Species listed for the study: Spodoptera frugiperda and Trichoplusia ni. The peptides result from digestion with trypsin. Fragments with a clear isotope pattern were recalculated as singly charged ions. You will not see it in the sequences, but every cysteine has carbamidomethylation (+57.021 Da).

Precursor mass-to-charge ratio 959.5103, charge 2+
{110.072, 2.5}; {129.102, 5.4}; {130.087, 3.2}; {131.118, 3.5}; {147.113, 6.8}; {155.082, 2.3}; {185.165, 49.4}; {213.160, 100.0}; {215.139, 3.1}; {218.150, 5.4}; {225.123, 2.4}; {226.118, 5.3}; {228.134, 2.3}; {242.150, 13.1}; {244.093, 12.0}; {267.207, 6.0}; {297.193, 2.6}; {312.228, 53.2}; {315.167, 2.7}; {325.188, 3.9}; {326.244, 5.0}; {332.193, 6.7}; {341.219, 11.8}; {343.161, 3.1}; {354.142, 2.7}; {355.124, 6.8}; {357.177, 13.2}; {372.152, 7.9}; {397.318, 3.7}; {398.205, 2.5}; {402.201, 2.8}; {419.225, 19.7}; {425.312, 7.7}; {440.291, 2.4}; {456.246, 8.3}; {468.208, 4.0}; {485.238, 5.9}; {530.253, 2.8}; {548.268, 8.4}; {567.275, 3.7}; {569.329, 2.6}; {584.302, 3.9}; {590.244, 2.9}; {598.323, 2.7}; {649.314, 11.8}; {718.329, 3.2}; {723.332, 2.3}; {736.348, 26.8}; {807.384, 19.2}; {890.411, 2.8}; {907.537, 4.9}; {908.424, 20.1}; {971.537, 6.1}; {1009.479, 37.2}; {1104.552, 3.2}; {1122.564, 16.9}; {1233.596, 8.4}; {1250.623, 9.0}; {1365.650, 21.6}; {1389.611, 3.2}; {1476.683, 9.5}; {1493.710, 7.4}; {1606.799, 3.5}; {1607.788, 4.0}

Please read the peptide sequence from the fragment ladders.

Precursor m/z 959.5103, charge 2+, neutral mass 1917.006 Da.

y series (read from the C-terminus; start 19.018, water plus a proton):
y1 147.113: +128.095 = K
y2 218.150: +71.037 = A
y3 332.193: +114.043 = N
y4 419.225: +87.032 = S
y5 548.268: +129.043 = E
y6 649.314: +101.046 = T
y7 736.348: +87.034 = S
y8 807.384: +71.036 = A
y9 908.424: +101.040 = T
y10 1009.479: +101.055 = T
y11 1122.564: +113.085 = L/I
y12 1250.623: +128.059 = Q
y13 1365.650: +115.027 = D
y14 1493.710: +128.060 = Q
y15 1606.799: +113.089 = L/I
Last y ion to whole peptide (MH+): 311.21 = an unread stretch

b ions read from the N-terminal end; the starting point is a proton (1.007):
b2 213.160: +212.153 = a gap consistent with L/I + V
b3 312.228: +99.068 = V
b4 425.312: +113.084 = L/I

Combined: [212.153]VLQDQLTTASTESNAK. These steps give only the mass of each gap. Read L as L or I.

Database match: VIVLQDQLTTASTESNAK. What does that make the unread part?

212.153 = VI (calculated 212.152)
The peptide's calculated mass is 1917.005 Da.

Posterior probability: 99%
Ions assigned:
mz,ion
129.102,y1-18
130.087,y1-17
147.113,y1
185.165,a2
213.160,b2
215.139,int LT
218.150,y2
242.150,int LQ
244.093,int QD
312.228,b3
315.167,y3-17
326.244,int IVL
332.193,y3
341.219,int VLQ
357.177,int LQD
372.152,int QDQ
397.318,a4
402.201,y4-17
419.225,y4
425.312,b4
456.246,int VLQD
485.238,int LQDQ
530.253,y5-18
548.268,y5
649.314,y6
736.348,y7
807.384,y8
908.424,y9
1009.479,y10
1104.552,y11-18
1122.564,y11
1233.596,y12-17
1250.623,y12
1365.650,y13
1476.683,y14-17
1493.710,y14
1606.799,y15